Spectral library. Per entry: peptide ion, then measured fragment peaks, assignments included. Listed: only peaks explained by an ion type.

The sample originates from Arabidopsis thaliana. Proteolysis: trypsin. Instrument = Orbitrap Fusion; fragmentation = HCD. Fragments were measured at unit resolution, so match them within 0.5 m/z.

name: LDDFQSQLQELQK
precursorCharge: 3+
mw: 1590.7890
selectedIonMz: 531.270
ions:
- {moz: 275.35, y: 19, label: "y2"}
- {moz: 344.26, y: 45, label: "b3"}
- {moz: 388.28, y: 39, label: "y3"}
- {moz: 491.33, y: 18, label: "b4"}
- {moz: 627.48, y: 29, label: "y5-H2O"}
- {moz: 645.32, y: 35, label: "y5"}
- {moz: 758.57, y: 100, label: "y6"}
- {moz: 759.76, y: 24, label: "y6 isotope"}
- {moz: 886.80, y: 16, label: "y7"}
Probability correct: 99%

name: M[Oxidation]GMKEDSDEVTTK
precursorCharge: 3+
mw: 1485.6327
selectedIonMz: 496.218
ions:
- {moz: 248.14, y: 55, label: "y2"}
- {moz: 349.29, y: 62, label: "y3"}
- {moz: 448.23, y: 72, label: "y4"}
- {moz: 577.27, y: 100, label: "y5"}
- {moz: 578.30, y: 22, label: "y5 isotope"}
- {moz: 620.40, y: 27, label: "b11^2+"}
- {moz: 670.49, y: 48, label: "y12^2+"}
- {moz: 675.27, y: 29, label: "y6-NH3"}
- {moz: 692.18, y: 40, label: "y6"}
Probability correct: 85%
Alternatives: MGM[Oxidation]KEDSDEVTTK, 15%